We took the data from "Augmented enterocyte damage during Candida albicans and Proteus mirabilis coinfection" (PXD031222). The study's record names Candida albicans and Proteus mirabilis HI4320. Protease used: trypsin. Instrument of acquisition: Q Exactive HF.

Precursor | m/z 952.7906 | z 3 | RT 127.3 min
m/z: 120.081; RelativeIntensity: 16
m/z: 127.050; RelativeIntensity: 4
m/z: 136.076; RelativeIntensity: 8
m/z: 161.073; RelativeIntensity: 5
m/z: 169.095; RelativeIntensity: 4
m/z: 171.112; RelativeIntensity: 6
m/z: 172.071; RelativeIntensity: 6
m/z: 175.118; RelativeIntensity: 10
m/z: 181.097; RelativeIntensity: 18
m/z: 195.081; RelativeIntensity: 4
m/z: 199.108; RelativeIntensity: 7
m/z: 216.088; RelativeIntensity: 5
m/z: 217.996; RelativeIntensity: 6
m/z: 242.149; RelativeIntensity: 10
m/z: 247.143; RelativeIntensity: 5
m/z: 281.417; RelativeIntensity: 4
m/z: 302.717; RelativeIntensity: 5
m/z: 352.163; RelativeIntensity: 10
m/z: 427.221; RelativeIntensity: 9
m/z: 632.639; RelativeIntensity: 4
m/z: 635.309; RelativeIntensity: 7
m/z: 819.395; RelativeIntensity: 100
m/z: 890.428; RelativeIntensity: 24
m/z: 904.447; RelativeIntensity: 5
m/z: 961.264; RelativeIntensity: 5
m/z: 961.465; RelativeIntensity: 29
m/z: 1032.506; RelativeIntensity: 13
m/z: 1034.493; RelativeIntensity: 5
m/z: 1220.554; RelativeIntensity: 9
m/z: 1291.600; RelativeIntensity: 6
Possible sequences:
1. GNPTVEAEVHLEGGFVGMAAAPSGASTGSR - good, 90%
PTMs: none; Formula: C120H190N36O43S; Calculated monoisotopic mass: 2855.3508 Da; Share of listed intensity explained: 79%; Bonds covered: 9 of 29; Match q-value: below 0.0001; Residues the ladder does not order: G1-N2, P3-H10, L11-V16, G17-M18, P22-S23, G24-S29
Peak annotations: 175.118 [y1+] | 635.309 [y7+] | 819.395 [y9+] | 890.428 [y10+] | 961.465 [y11+] | 1032.506 [y12+] | 1220.554 [y14+] | 172.071 [b2+] | 1034.493 [b10+] | 352.163 [b4-H2O+] | 169.095 [AP internal] | 171.112 [PT-CO internal] | 181.097 [PT-H2O internal] | 199.108 [PT internal] | 247.143 [FV internal] | 427.221 [PTVE internal] | 120.081 [Imm-F]